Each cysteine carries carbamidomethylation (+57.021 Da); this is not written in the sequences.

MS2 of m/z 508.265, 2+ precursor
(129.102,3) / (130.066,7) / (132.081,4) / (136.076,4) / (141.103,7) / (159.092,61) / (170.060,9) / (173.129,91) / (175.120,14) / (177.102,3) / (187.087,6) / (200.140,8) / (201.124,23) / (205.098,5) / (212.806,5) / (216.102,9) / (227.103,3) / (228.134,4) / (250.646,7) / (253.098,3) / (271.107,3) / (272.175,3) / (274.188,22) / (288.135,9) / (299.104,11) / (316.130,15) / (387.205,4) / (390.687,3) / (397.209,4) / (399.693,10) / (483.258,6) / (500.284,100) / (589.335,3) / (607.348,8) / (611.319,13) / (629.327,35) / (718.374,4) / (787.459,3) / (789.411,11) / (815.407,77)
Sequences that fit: {"TVWEVPER": "probable"}
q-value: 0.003; Protein match: mitogen-activated protein kinase (mapk11, Q6IQ84); Location: 15-22; Organism: Danio rerio; Precursor neutral mass: 1014.515 Da; Order taken from the database: T1-V2, V5-E7
Assignments:
159.092  imm W
173.129  a2
175.120  y1
201.124  b2
227.103  int PE
250.646  y4++
288.135  int WE-CO
316.130  int WE
387.205  b3
399.693  y6-NH3++
483.258  y4-NH3
500.284  y4
611.319  y5-H2O
629.327  y5
815.407  y6

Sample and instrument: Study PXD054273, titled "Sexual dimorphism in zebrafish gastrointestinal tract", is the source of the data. Species: Danio rerio. Sample conditions: material: gastrointestinal tract. Digestion protease: trypsin. For these measurements the instrument was Q Exactive HF and fragmentation was done by HCD.